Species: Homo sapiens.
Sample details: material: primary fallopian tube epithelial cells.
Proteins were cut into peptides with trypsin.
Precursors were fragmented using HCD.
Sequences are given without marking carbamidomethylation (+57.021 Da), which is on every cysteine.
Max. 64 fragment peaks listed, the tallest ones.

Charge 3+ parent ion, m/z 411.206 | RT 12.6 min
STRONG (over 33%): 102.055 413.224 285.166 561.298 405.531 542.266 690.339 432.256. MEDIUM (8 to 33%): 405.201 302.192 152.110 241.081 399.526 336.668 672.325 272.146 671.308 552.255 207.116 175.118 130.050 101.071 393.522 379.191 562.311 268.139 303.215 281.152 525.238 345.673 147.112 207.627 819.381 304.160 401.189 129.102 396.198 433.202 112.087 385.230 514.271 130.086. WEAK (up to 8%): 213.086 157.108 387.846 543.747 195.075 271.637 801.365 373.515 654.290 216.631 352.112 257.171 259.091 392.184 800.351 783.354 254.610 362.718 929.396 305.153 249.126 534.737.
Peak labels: immonium E at 102.06, b3+ at 413.22, b2+ at 285.17, y4+ at 561.30, precursor-NH3+++ at 405.53, b4+ at 542.27, y5+ at 690.34, y3+ at 432.26, precursor-H2O+++ at 405.20, y2++ at 152.11, int(EE-H2O) at 241.08, y5-H2O++ at 336.67, y5-H2O+ at 672.33, y4-H2O++ at 272.15, b5+ at 671.31, b3++ at 207.12, immonium Q at 101.07, b2-NH3+ at 268.14, y2+ at 303.22, y4++ at 281.15, b4-NH3+ at 525.24, y5++ at 345.67, y1+ at 147.11, y3-H2O++ at 207.63, y6+ at 819.38, y6-H2O++ at 401.19, y1-H2O+ at 129.10, b3-NH3+ at 396.20, immonium R-NH3 at 112.09, a3+ at 385.23, a4+ at 514.27, y1-NH3+ at 130.09, b4++ at 271.64, y6-H2O+ at 801.37, y3++ at 216.63, a2+ at 257.17, int(EE) at 259.09, b6+ at 800.35, b7+ at 929.40, b8-NH3++ at 534.74
Likeliest peptide: RQQEEEERK
Conf.: 90%
Modifications: none
Molecular formula: C48H82N18O20
Cleavages seen: 7 of 8
Order not fixed by the main ion series: R1-Q2